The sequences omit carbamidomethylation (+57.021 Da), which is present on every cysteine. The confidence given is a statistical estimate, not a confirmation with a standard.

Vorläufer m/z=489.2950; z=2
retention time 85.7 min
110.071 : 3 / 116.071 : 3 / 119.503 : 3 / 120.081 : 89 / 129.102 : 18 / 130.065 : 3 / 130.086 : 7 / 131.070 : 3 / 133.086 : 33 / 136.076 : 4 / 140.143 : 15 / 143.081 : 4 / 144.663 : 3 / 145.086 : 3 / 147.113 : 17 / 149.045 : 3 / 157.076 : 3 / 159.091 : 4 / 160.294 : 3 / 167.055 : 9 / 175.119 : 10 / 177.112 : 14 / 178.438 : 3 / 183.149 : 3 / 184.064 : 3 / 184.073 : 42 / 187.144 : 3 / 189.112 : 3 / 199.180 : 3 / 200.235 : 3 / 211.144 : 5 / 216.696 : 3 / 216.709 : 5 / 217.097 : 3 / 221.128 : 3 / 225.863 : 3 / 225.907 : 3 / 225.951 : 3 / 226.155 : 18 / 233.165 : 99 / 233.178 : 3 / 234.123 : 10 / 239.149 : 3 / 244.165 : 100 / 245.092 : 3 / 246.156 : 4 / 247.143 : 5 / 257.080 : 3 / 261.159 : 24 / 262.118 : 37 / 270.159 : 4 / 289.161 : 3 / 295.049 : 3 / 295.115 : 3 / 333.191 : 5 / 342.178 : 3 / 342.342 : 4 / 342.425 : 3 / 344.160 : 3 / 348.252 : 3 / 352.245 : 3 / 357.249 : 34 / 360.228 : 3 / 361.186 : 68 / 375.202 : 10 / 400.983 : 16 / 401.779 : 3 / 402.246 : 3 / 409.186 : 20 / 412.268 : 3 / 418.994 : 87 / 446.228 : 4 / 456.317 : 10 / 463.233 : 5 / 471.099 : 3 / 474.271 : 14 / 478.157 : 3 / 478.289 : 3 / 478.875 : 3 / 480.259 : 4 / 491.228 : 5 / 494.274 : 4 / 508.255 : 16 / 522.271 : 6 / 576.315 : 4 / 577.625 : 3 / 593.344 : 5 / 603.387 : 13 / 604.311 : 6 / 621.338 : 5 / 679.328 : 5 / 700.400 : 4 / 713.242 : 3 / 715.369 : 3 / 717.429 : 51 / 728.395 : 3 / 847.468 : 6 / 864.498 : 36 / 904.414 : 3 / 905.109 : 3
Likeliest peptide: IFNFVLPK (0.99)
Mods: none
Error: +0.9 ppm
Cleavages seen: 7 of 7
Organism: Phaffia rhodozyma
Fragment ions: 147.113: y1 | 244.165: y2 | 357.249: y3 | 456.317: y4 | 603.387: y5 | 717.429: y6 | 864.498: y7 | 261.159: b2 | 375.202: b3 | 522.271: b4 | 621.338: b5 | 129.102: y1-H2O | 130.086: y1-NH3 | 226.155: y2-H2O | 700.400: y6-NH3 | 847.468: y7-NH3 | 604.311: b5-NH3 | 233.165: a2 | 494.274: a4 | 593.344: a5 | 183.149: internal LP-CO | 211.144: internal LP | 234.123: internal FN-CO | 247.143: internal FV | 262.118: internal FN | 360.228: internal FVL | 361.186: internal NFV | 409.186: internal FNF | 474.271: internal NFVL | 508.255: internal FNFV | 120.081: imm. F

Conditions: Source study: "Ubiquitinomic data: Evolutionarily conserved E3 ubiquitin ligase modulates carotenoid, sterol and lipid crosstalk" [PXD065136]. Organism of origin: Phaffia rhodozyma. Sample conditions: strain: CBS 6938; material: cells; time: 12 h culture; extract: K-ε-GG ubiquitin remnant peptide enrichment. Digestion enzyme: trypsin. Spectra were recorded on Q Exactive HF-X using HCD fragmentation.